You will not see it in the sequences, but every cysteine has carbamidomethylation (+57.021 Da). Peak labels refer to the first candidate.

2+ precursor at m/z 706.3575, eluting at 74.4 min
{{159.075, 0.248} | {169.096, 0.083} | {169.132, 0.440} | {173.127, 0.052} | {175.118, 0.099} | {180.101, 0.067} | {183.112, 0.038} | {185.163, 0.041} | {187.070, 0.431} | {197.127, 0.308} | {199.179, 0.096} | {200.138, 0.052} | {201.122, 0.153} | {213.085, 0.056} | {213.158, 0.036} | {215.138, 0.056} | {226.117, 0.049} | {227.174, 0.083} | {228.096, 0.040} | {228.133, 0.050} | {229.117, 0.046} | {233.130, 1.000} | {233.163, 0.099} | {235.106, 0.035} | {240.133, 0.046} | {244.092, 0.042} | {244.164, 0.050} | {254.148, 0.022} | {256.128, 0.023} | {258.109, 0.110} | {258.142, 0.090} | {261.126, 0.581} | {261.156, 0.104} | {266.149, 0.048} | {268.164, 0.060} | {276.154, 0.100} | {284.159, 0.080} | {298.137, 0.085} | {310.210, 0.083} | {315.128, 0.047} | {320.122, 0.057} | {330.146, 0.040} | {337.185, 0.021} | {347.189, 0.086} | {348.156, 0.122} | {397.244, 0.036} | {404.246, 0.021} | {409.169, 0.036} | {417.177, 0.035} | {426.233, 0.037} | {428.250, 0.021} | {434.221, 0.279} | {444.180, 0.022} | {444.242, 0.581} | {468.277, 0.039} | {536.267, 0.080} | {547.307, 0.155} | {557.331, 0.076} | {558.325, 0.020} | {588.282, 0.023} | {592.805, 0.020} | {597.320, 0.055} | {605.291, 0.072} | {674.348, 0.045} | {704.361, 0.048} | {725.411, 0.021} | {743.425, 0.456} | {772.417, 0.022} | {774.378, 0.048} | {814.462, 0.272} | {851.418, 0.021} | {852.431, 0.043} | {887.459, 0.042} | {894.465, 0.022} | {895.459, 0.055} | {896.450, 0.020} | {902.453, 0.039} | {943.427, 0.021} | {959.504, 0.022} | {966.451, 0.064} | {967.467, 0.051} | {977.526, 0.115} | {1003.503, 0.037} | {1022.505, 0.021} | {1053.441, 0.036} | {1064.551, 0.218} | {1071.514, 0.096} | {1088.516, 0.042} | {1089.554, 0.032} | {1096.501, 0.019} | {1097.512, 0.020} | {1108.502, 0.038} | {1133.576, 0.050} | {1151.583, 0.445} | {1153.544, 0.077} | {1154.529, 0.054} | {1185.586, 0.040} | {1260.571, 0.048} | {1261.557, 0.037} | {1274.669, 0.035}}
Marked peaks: 276.15 [y2+ +EK], 347.19 [y3+ +A], 434.22 [y4+ +S], 547.31 [y5+ +I], 743.43 [y7+ +PV], 814.46 [y8+ +A], 977.53 [y9+ +Y], 1064.55 [y10+ +S], 1151.58 [y11+ +S], 261.13 [b2+ +M[Oxidation]L], 348.16 [b3+ +S], 258.14 [y2-H2O+], 725.41 [y7-H2O+], 959.50 [y9-H2O+], 1133.58 [y11-H2O+], 197.13 [b2-CH4SO+], 284.16 [b3-CH4SO+], 330.15 [b3-H2O+], 417.18 [b4-H2O+], 605.29 [b6-CH4SO+], 233.13 [a2+], 159.08 [int SA], 169.10 [int AP], 173.13 [int LS-CO], 183.11 [int LS-H2O], 185.16 [int VI-CO], 201.12 [int LS], 213.16 [int VI], 235.11 [int YA], 268.16 [int APV], 310.21 [int PVI], 397.24 [int PVIS], 409.17 [int SSYA], 468.28 [int PVISA], 597.32 [int PVISAE]
Possible sequences:
1. M[Oxidation]LSSYAPVISAEK | 0.99
Mods: oxidation on M1; Chemical formula: C62H102N14O21S; Monoisotopic mass: 1410.7065 Da; Matched intensity: 56%; Termini: one end was not made by the enzyme

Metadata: Enzymatic digestion was performed using trypsin. The instrument used was Q Exactive.